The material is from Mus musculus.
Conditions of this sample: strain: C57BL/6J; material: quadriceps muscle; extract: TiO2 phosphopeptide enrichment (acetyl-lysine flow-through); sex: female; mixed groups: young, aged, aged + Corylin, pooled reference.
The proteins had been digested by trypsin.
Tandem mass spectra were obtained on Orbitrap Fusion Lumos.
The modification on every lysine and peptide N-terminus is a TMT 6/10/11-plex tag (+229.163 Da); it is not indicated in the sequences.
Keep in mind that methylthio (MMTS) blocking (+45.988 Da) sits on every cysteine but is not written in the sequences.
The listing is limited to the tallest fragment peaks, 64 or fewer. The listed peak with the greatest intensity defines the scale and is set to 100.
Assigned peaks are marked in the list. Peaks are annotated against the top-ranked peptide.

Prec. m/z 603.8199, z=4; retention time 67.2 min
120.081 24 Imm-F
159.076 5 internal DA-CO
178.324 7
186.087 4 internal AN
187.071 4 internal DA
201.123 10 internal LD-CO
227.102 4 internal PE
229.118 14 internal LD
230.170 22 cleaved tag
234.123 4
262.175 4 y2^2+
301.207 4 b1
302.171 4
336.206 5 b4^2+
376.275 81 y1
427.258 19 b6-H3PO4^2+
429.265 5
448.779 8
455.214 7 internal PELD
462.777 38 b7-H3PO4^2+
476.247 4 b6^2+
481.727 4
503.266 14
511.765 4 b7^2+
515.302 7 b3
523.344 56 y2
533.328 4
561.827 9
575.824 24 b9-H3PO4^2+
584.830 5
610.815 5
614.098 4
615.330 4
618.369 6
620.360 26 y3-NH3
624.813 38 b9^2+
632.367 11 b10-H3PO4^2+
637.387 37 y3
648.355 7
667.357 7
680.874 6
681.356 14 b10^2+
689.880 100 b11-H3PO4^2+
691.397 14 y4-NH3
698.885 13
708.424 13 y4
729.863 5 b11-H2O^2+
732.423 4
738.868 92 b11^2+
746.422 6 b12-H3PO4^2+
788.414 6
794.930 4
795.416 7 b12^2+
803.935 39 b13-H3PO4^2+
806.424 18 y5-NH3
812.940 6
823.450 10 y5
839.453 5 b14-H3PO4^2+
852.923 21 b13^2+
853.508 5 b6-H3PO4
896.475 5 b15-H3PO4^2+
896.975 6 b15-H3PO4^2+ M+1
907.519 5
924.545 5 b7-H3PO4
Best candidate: AVDRLS[+79.9663]APELDIDANFK
Confidence: 0.99
Calculated mass: 2411.2503 Da
Mass error: +0.1 ppm
Share of listed intensity explained: 85%
Bond coverage: 13 of 16
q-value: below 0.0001
Protein match: Titin (Ttn, A2ASS6)
Location: 30137-30153
Precursor neutral mass: 2411.250 Da